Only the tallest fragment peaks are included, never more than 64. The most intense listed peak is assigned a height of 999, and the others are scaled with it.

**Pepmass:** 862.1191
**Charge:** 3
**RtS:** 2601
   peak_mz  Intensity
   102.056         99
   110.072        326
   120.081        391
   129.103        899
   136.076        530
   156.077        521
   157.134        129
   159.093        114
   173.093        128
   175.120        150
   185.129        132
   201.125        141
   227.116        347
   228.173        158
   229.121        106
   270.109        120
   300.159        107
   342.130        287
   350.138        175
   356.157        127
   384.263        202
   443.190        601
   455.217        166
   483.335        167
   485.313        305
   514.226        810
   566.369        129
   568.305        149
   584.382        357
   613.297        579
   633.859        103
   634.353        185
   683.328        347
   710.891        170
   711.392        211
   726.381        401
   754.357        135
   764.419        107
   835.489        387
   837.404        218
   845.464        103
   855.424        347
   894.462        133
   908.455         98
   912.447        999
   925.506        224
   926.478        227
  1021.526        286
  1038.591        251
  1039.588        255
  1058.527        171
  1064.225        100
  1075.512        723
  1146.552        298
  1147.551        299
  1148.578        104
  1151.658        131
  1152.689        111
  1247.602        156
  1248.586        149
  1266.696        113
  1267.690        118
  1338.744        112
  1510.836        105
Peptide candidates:
* VKLAATPEDLLDATAYGELVASEAH 99%
Modified residues: none | Bonds covered: 19 of 24 | Residues whose order the peaks leave open: V1-K2, L3-A5, P7-D9
Fragment annotation: 912.447 y9; 514.226 y5; 1075.512 y10; 443.190 y4; 613.297 y6; 136.076 immonium Y; 156.077 y1; 726.381 y7; 584.382 b6; 683.328 int PEDLLD; 227.116 y2; 855.424 y8; 110.072 immonium H; 1147.551 y11 iso1; 1146.552 y11; 342.130 int PED; 1039.588 b10 iso1; 1038.591 b10; 925.506 b9; 837.404 y8-18; 711.392 b14-17(2+); 384.263 int KLAA; 350.138 int YGE; 710.891 b14-18(2+); 483.335 b5; 455.217 int PEDL; 228.173 b2; 1247.602 y12; 568.305 int PEDLL; 201.125 int DL-28; 185.129 int LA; 1151.658 b11; 566.369 b6-18; 157.134 int LA-28; 173.093 int AT; 356.157 y3; 1267.690 b12 iso1; 1266.696 b12; 300.159 int LDA; 229.121 int DL; 633.859 b12(2+); 102.056 immonium E

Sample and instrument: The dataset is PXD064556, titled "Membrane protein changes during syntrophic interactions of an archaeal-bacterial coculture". Organisms in this study: Nitratidesulfovibrio vulgaris str. Hildenborough and Methanococcus maripaludis S2. The study examines how membrane proteins change when the methanogenic archaeon Methanococcus maripaludis grows in syntrophic coculture with the bacterium Desulfovibrio vulgaris. Monocultures of each partner and cocultures were grown anaerobically in CCMA medium to stationary phase, in 5 biological replicates each, and analysed by label-free proteomics. Conditions of this sample: material: whole cells; medium: CCMA medium, anaerobic, 37 °C; time: stationary phase. Enzyme: trypsin. Measured on Orbitrap Exploris 480 (HCD).